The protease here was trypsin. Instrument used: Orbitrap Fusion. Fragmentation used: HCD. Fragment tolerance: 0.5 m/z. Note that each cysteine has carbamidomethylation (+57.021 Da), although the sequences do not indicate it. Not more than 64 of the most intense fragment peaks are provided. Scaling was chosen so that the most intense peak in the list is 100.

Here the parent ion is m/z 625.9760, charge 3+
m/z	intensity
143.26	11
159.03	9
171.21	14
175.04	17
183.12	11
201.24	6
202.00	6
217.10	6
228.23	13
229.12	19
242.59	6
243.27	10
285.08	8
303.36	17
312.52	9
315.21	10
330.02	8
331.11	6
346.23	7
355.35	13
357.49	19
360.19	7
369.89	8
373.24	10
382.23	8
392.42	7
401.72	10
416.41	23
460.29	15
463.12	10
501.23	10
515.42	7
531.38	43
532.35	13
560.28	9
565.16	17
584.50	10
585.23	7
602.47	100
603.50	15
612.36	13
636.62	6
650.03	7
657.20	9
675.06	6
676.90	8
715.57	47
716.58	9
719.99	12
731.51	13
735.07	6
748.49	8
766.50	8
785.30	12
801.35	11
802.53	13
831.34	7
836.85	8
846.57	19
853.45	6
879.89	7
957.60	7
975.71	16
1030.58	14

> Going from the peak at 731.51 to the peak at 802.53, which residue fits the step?
Gap 71.02: alanine (A), residue mass 71.04.

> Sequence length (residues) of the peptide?
17 residues long.

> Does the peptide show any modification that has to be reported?
The answer is no.

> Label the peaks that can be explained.
ion	m/z
y(2) +QR	303.36
y(3) +L	416.41
y(4) +D	531.38
y(5) +A	602.47
y(6) +L	715.57
y(7) +M	846.57
y(8) +E	975.71
b(7)	731.51
b(8) +A	802.53
b(8)²⁺	401.72
b(10) +VE	1030.58
y(8)-H2O	957.60
y(5)-H2O or b(6)-H2O	584.50
y(4) 13C	532.35
y(5) 13C	603.50
y(6) 13C	716.58

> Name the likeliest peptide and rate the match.
#1 ETGISNEAVEMLADLQR (prob. 99%)

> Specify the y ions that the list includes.
y2, y3, y4, y5, y6, y7 and y8.

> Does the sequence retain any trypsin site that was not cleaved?
Zero missed sites.